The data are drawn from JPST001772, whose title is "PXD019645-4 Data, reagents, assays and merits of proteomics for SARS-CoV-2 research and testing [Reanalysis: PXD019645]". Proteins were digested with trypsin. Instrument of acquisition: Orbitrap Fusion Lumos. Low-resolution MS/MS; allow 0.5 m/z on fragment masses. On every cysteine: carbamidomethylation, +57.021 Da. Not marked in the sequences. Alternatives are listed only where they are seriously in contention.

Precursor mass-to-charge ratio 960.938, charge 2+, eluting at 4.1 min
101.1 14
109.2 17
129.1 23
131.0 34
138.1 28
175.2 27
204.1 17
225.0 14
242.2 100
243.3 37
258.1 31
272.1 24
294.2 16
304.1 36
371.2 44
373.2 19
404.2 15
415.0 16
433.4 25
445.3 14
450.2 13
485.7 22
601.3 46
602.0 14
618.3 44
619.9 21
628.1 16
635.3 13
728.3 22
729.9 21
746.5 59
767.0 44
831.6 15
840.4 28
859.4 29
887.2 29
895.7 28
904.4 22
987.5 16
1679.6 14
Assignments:
| m/z | ion |
|---|---|
| 175.2 | y1 |
| 225.0 | b2-NH3 |
| 242.2 | b2 |
| 304.1 | y2 |
| 371.2 | b3 |
| 433.4 | y3 |
| 601.3 | b5-NH3 or y5-NH3 |
| 618.3 | b5 or y5 |
| 728.3 | y6-H2O |
| 746.5 | y6 |
| 767.0 | y13-H2O 2+ |
| 831.6 | y14-H2O 2+ |
| 840.4 | y14 2+ |
| 859.4 | y7 |
| 895.7 | y15-H2O 2+ |
| 904.4 | y15 2+ |
| 987.5 | y8 |
| 1679.6 | y14 |
Match: LQECSNSDQLQGKEER - 0.99
Mods: only the fixed ones | Formula: C75H125N25O32S | Theoretical neutral mass: 1919.8643 Da | Bond coverage: 9 of 15 | Observed mass: 1919.861 Da